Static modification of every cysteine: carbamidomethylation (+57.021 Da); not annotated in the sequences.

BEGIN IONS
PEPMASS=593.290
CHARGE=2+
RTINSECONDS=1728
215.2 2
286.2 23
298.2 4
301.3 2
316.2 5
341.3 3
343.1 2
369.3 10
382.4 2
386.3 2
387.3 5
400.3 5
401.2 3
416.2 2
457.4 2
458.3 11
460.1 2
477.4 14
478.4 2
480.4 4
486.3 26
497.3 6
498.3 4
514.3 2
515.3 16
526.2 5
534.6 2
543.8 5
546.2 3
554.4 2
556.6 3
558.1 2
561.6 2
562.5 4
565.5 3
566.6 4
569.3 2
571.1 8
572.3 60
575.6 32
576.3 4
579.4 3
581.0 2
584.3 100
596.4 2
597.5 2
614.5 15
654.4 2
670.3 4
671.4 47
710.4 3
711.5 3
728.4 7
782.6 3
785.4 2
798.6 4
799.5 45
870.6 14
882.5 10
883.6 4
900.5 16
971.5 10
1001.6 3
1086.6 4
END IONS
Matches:
1. VDTAQVNGDTR(+10) - 99%
Modifications: a heavy SILAC label on R11; Monoisotopic mass: 1184.5661 Da; Matched intensity: 79%; Backbone bonds with an ion: 10 of 10; Observed mass: 1184.565 Da; Order not fixed by the main ion series: none
Marked peaks: 286.2 -> y2; 401.2 -> y3; 458.3 -> y4; 572.3 -> y5; 671.4 -> y6; 799.5 -> y7; 400.3 -> y7++; 870.6 -> y8; 971.5 -> y9; 486.3 -> y9++; 1086.6 -> y10; 543.8 -> y10++; 215.2 -> b2; 316.2 -> b3; 387.3 -> b4; 515.3 -> b5; 614.5 -> b6; 728.4 -> b7; 785.4 -> b8; 900.5 -> b9; 1001.6 -> b10; 654.4 -> y6-NH3; 477.4 -> y9-H2O++; 298.2 -> b3-H2O; 369.3 -> b4-H2O; 497.3 -> b5-H2O; 596.4 -> b6-H2O; 710.4 -> b7-H2O; 711.5 -> b7-NH3; 882.5 -> b9-H2O; 584.3 -> precursor-H2O++

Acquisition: The sample was taken from Staphylococcus aureus subsp. aureus str. Newman. Proteins were cut into peptides with trypsin. MS/MS fragmentation: CID. Expect fragment mass errors of up to 0.5 m/z.